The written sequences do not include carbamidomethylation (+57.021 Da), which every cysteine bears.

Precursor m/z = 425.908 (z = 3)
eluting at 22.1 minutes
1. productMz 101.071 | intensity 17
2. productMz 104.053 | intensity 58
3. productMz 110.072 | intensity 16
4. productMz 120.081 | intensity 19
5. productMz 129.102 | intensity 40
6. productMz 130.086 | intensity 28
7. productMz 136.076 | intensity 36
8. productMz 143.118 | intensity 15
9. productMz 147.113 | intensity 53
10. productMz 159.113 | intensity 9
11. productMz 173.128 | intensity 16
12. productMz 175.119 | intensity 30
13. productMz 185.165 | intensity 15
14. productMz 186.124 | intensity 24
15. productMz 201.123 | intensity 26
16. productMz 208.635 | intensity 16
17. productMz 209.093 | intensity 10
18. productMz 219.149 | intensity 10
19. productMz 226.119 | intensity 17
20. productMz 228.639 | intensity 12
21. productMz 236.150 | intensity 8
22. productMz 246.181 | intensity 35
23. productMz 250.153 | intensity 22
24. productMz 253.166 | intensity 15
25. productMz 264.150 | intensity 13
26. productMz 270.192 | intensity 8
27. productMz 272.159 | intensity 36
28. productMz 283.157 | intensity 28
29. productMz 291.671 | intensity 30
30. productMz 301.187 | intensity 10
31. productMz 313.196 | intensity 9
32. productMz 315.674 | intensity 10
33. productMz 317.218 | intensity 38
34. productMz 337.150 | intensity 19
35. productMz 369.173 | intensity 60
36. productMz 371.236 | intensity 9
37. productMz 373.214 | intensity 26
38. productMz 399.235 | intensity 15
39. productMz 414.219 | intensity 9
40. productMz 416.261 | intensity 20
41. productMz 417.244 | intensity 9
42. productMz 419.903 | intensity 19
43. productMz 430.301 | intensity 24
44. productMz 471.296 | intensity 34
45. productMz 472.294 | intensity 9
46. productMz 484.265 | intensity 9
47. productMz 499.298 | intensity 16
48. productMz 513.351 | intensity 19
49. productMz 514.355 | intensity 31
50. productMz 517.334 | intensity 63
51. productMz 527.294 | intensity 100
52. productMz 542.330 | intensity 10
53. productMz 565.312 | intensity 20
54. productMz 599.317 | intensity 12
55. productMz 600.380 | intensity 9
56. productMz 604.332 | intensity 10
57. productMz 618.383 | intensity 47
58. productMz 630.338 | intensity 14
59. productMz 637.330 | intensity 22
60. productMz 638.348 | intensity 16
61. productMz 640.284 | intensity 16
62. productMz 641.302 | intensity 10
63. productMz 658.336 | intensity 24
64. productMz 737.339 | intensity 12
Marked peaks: 147.113 = y1 +K, 246.181 = y2 +V, 317.218 = y3 +A, 159.113 = y3++, 430.301 = y4 +L, 517.334 = y5 +S, 618.383 = y6 +T, 270.192 = b2 +IR, 399.235 = b3 +E, 527.294 = b4 +Q, 264.150 = b4++, 658.336 = b5 +M, 565.312 = b10++, 129.102 = y1-H2O, 130.086 = y1-NH3, 253.166 = b2-NH3, 641.302 = b5-NH3, 371.236 = a3, 499.298 = a4, 630.338 = a5, 419.903 = precursor-H2O+++, 173.128 = int SL-CO, 201.123 = int SL, 272.159 = int SLA, 101.071 = Imm-Q, 104.053 = Imm-M
Peptide call: IREQMTSLAVK (confidence 99%)
PTMs: none
Monoisotopic mass: 1274.7017 Da
Matched intensity: 52%
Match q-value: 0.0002
Protein's organism: Psylliodes chrysocephalus
Measured neutral mass: 1274.702 Da
Order not fixed by the main ion series: I1-R2

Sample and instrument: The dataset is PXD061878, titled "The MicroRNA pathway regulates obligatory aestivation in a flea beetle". Organism(s): Psylliodes chrysocephalus. Sample details: material: whole body, adult females (pool of 4). The proteins were cleaved with trypsin. The fragmentation method was HCD, and the measurements were made on Q Exactive.